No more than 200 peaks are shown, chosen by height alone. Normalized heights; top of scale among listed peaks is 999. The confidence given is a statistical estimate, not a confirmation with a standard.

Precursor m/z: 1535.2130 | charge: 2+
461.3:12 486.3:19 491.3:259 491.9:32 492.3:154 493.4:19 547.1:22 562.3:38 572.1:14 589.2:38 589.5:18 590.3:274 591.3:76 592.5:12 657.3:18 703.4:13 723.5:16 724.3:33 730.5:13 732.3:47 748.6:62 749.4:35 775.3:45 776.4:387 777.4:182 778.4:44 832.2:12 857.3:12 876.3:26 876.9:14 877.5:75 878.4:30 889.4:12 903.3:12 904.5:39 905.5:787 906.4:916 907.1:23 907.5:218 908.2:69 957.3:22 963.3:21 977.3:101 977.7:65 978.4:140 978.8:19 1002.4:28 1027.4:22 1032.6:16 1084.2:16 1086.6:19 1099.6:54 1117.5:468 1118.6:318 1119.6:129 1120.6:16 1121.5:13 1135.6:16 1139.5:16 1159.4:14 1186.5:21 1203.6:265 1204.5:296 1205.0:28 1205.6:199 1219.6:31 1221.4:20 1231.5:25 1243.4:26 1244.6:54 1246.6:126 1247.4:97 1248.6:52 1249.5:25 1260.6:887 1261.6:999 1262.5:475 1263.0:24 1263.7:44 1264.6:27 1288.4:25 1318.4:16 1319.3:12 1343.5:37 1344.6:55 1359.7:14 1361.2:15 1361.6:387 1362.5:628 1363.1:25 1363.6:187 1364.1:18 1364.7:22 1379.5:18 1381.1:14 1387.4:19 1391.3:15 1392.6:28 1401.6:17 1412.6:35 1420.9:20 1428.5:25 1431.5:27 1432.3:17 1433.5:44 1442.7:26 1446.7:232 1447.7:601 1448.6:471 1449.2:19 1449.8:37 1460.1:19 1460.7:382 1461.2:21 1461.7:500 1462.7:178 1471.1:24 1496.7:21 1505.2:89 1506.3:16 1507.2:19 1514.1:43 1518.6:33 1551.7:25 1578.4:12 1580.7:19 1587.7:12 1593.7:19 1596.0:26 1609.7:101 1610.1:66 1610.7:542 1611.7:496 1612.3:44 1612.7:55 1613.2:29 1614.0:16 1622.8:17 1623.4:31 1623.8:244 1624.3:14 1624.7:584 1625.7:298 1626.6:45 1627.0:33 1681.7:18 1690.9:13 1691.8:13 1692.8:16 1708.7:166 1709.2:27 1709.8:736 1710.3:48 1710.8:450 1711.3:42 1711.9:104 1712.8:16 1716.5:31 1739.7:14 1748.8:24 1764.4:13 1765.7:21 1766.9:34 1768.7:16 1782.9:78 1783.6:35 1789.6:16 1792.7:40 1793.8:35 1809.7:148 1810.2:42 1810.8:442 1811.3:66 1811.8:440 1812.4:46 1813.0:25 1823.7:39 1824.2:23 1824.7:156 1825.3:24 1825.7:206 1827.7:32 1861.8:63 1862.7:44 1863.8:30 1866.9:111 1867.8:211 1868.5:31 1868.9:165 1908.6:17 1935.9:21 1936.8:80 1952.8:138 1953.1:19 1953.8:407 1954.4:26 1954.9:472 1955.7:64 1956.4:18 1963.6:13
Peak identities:
m/z 491.3: b2
m/z 562.3: a3
m/z 590.3: b3
m/z 591.3: b3 iso1
m/z 775.3: y6
m/z 776.4: b4
m/z 777.4: b4 iso1
m/z 876.3: y7
m/z 877.5: a5
m/z 905.5: b5
m/z 977.3: y8 or y16++
m/z 1002.4: b6
m/z 1099.6: b7-H2O
m/z 1117.5: b7
m/z 1118.6: b7 iso1
m/z 1186.5: y10-NH3
m/z 1203.6: y10
m/z 1246.6: b8
m/z 1247.4: b8 iso1
m/z 1260.6: y11
m/z 1343.5: b9-H2O
m/z 1361.6: b9
m/z 1428.5: y12-H2O
m/z 1442.7: b10-H2O
m/z 1446.7: y12
m/z 1460.7: b10
m/z 1609.7: y13
m/z 1623.8: b11
m/z 1708.7: y14
m/z 1809.7: b12
m/z 1823.7: y15
m/z 1866.9: b13
m/z 1952.8: y16
Peptide call: [TMTpro]-ADVWEPDEDVYWGPETTWLGDER [99%]
Monoisotopic mass: 3068.4001 Da | Mass error: +3.7 ppm | Backbone bonds with an ion: 14 of 22 | From protein: Catalase-peroxidase (katG, A0A291Q0V3) | Residues: 189-211 | Measured neutral mass: 3068.411 Da

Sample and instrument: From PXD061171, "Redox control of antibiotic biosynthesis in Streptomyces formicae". Sample from Streptomyces formicae. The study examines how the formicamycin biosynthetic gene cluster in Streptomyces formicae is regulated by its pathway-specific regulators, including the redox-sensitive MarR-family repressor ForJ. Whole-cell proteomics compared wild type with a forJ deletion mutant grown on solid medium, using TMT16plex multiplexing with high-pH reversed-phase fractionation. The sample was digested using trypsin. For these measurements the instrument was Orbitrap Eclipse and fragmentation was done by CID. MS2 resolution: low (0.5 m/z tolerance).